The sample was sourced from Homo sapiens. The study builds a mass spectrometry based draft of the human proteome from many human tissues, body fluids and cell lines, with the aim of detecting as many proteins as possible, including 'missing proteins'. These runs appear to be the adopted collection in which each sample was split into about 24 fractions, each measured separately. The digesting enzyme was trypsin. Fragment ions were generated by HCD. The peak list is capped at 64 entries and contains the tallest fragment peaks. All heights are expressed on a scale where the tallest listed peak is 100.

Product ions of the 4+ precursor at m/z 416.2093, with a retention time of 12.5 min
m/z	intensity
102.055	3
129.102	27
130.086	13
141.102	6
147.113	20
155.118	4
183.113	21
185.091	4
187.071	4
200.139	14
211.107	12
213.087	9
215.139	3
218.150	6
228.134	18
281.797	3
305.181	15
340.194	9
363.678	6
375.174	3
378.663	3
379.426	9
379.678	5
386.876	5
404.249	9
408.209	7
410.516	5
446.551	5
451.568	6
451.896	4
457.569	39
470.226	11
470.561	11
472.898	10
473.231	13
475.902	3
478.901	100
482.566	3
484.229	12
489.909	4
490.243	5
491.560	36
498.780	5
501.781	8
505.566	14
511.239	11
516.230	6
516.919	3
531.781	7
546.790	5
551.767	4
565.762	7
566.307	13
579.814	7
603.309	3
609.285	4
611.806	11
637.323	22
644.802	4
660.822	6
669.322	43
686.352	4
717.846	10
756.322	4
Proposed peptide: INPDEREEM[Oxidation]KVSAK, 0.99
Modifications: oxidation on M9 | Molecular formula: C68H116N20O26S | Theoretical neutral mass: 1660.8090 Da | Share of listed intensity explained: 51% | Bonds covered: 9 of 13 | Neutral mass: 1660.808 Da
Fragment assignments:
Imm-E: 102.055
y1-18: 129.102
y1-17: 130.086
y1: 147.113
internal PD-28: 185.091
a2: 200.139
b2-17: 211.107
internal PD: 213.087
y2: 218.150
b2: 228.134
y3: 305.181
y6^2+: 340.194
y4: 404.249
y10^3+: 408.209
y11^3+: 446.551
y12^3+: 478.901
y13^3+: 516.919
y10^2+: 611.806
y11-64^2+: 637.323
y11^2+: 669.322
y12^2+: 717.846